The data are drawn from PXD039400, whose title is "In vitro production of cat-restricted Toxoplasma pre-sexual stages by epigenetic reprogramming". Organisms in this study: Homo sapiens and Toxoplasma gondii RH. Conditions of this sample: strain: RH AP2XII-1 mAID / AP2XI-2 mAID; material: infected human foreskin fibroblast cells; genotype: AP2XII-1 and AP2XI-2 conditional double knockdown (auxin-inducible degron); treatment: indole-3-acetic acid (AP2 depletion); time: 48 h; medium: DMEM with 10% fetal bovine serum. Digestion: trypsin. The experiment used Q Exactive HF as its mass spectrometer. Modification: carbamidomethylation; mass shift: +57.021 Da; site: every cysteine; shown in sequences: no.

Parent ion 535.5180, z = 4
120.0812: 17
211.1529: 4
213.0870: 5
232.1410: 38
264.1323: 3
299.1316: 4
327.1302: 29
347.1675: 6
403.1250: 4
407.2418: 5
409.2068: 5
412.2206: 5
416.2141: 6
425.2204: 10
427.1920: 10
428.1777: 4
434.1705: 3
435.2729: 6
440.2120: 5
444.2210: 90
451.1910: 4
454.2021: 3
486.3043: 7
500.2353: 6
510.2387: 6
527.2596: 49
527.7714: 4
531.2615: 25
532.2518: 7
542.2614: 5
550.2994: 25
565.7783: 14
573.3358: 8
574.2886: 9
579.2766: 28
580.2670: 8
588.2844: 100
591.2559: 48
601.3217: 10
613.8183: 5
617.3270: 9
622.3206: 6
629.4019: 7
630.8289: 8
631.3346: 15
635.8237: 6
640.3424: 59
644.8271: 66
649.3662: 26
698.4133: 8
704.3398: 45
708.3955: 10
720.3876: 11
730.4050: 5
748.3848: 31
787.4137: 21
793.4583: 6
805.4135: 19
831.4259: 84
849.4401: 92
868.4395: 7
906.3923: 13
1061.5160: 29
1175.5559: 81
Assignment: GLVHGHFTPDNLFIM(ox)PDGR
Chance of being right: 0.99
Modifications: oxidation on M15 | Molecular formula: C96H143N27O27S | Precursor mass error: +2.9 ppm | Matched intensity: 77% | Bond coverage: 12 of 18 | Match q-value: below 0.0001 | Residues the ladder does not order: G1-H4, G5-H6, P9-D10, G18-R19
Ion assignments: 120.0812 is imm. F, 213.0870 is int. PD, 232.1410 is y2+, 327.1302 is int. PDN, 347.1675 is y3+, 407.2418 is b4+, 416.2141 is b8-H2O++, 425.2204 is b8++, 427.1920 is y4-NH3+, 428.1777 is int. TPDN, 440.2120 is int. PDNL, 444.2210 is y4+, 527.2596 is y5-CH4SO+, 531.2615 is b10++, 579.2766 is b11-H2O++, 588.2844 is b11++, 591.2559 is y5+, 601.3217 is b6+, 635.8237 is b12-H2O++, 640.3424 is y6-CH4SO+, 644.8271 is b12++, 704.3398 is y6+, 748.3848 is b7+, 787.4137 is y7-CH4SO+, 831.4259 is b8-H2O+, 849.4401 is b8+, 1061.5160 is b10+, 1175.5559 is b11+